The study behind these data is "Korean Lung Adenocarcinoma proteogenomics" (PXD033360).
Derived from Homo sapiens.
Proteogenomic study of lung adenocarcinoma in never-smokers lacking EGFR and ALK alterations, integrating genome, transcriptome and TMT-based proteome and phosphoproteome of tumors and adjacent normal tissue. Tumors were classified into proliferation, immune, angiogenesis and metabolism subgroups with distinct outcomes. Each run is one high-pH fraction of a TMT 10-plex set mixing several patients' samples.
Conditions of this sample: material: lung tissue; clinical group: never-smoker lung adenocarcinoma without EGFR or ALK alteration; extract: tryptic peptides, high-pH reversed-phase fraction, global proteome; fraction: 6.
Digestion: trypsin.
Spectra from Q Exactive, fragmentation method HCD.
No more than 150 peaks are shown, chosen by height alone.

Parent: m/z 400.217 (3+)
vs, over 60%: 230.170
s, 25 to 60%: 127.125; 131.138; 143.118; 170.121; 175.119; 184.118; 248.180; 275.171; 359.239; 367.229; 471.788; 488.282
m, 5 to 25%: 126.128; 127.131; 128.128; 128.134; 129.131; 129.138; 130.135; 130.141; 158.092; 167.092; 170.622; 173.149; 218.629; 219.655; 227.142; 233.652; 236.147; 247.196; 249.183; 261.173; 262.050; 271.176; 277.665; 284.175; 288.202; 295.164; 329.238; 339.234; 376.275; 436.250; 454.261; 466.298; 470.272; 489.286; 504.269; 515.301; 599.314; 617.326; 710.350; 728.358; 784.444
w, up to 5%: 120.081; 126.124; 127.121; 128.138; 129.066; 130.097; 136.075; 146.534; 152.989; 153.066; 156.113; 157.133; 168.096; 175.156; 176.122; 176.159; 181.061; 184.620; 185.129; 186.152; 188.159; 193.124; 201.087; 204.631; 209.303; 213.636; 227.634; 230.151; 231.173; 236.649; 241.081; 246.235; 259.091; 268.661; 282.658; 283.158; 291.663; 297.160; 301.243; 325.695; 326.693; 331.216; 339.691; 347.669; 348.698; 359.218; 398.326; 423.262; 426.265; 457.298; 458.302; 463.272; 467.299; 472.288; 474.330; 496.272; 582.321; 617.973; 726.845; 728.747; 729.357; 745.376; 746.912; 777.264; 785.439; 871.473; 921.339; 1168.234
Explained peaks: 175.119 (y1 +R) | 288.202 (y2 +L) | 359.239 (y3 +A) | 488.282 (y4 +E) | 617.326 (y5 +E) | 745.376 (y6 +Q) | 367.229 (b1 +(tmt)-H) | 184.118 (b1²⁺) | 454.261 (b2 +S) | 227.634 (b2²⁺) | 582.321 (b3 +Q) | 291.663 (b3²⁺) | 158.092 (y1-NH3) | 271.176 (y2-NH3) | 470.272 (y4-H2O) | 599.314 (y5-H2O) | 728.358 (y6-NH3) | 436.250 (b2-H2O) | 218.629 (b2-H2O²⁺) | 282.658 (b3-H2O²⁺) | 347.669 (b4-NH3²⁺) | 339.234 (a1) | 426.265 (a2) | 230.170 (cleaved tag) | 126.124 (reporter) | 126.128 (reporter) | 127.121 (reporter) | 127.125 (reporter) | 127.131 (reporter) | 128.128 (reporter) | 128.134 (reporter) | 128.138 (reporter) | 129.131 (reporter) | 129.138 (reporter) | 130.135 (reporter) | 130.141 (reporter) | 131.138 (reporter) | 176.122 (y1 isotope) | 184.620 (b1²⁺ isotope) | 231.173 (cleaved tag isotope) | 489.286 (y4 isotope) | 729.357 (y6-NH3 isotope)
Candidate: (tmt)-HSQEEALR (confidence 99%)
PTMs: a TMT 6/10/11-plex tag on the N-terminus
Formula: C47[13C]4H84N15[15N]O17
Calculated mass: 1197.6305 Da
Cleavages seen: 7 of 7
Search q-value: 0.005
Protein match: Pyridoxal kinase (PDXK, O00764)
Position in protein: 163-170
Cleavage: one end was not made by the enzyme